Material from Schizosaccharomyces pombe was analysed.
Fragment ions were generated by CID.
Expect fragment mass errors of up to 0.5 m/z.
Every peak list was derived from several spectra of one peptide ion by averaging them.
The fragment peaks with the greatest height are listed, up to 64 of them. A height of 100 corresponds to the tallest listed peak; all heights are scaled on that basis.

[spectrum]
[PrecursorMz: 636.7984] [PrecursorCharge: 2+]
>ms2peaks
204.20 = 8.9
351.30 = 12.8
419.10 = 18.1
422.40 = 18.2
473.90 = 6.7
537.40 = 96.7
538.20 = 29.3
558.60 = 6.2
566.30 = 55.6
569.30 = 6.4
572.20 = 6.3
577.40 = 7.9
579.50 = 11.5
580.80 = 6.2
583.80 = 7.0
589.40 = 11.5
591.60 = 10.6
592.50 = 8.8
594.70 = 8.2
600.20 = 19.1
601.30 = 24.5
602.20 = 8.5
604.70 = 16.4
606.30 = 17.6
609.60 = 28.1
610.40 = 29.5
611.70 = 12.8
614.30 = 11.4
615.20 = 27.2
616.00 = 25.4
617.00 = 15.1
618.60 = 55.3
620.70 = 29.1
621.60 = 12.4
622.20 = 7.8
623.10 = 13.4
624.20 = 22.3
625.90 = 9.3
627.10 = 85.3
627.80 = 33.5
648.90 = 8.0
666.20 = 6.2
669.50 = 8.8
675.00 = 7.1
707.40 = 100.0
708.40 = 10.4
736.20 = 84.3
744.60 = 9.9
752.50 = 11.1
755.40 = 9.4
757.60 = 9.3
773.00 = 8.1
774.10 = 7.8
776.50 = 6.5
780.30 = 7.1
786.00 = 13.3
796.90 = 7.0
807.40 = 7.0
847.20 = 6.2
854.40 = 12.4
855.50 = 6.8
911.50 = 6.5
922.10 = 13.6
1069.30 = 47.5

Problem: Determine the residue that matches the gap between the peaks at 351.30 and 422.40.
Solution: It works out to 71.10, which fits alanine (A) (residue mass 71.04).

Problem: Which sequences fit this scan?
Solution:
1) Q[-17.0265]SYGFAVDAFGK - confident

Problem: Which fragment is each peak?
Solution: 707.40: y7, 537.40: y5, 736.20: b7, 566.30: b5, 1069.30: b10, 627.80: precursor-H2O(2+), 422.40: y4, 419.10: b4, 351.30: y3, 854.40: y8, 708.40: y7+i, 204.20: y2, 855.50: y8+i, 911.50: y9

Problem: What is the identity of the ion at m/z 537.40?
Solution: The annotation at m/z 537.40 is y5, which stands for the last 5 residues (DAFGK), charge 1+.

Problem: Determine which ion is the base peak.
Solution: The signal at m/z 707.40 corresponds to y7, namely the last 7 residues (AVDAFGK), charge 1+.

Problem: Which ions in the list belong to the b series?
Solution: b4, b5, b7 and b10.

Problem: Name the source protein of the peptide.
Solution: Pyruvyl transferase 1 (pvg1, Q9UT27), residues 220 to 231.